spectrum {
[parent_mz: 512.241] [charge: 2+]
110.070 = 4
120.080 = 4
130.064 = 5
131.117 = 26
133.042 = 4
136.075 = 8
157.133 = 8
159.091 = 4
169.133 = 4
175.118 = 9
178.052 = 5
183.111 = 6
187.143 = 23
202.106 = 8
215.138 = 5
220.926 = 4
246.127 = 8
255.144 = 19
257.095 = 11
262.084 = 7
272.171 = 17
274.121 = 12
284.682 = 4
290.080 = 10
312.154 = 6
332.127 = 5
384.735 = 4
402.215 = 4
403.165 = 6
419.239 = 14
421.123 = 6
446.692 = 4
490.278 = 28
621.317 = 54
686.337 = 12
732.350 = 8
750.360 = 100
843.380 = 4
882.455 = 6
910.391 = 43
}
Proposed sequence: LC(+57.02)EMAFPR
Certainty: 0.99
Other possibilities: none found
Monoisotopic mass: 1022.4678 Da
Matched intensity: 70%
Bond coverage: 7 of 7
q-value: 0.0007
Organism: Mus musculus
Specificity: one end was not made by the enzyme
Order taken from the database: none
Ion assignments:
175.118: y1
272.171: y2
419.239: y3
490.278: y4
621.317: y5
750.360: y6
910.391: y7
274.121: b2
403.165: b3
255.144: y2-NH3
402.215: y3-NH3
732.350: y6-H2O
446.692: y7-H2O²⁺
246.127: a2
262.084: C(+57.02)E-CO internal
290.080: C(+57.02)E internal
332.127: EMA internal
421.123: C(+57.02)EM internal
120.080: imm. F
133.042: imm. C(cam)

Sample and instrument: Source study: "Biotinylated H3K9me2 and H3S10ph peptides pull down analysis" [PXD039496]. Derived from Mus musculus. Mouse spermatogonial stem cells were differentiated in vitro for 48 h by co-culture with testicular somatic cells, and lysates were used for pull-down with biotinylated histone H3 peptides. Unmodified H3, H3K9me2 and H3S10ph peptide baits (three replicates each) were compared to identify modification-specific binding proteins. Sample details: strain: EGFP-SSC cell line; material: spermatogonial stem cell lysate; treatment: H3K9me2 peptide bait; time: 48 h differentiation co-culture; extract: biotin-streptavidin peptide pull-down, on-bead digest. The protease here was trypsin. Spectrometer: Orbitrap Fusion Lumos. Processing: isotope clusters collapsed and converted to charge 1; other peaks left as measured.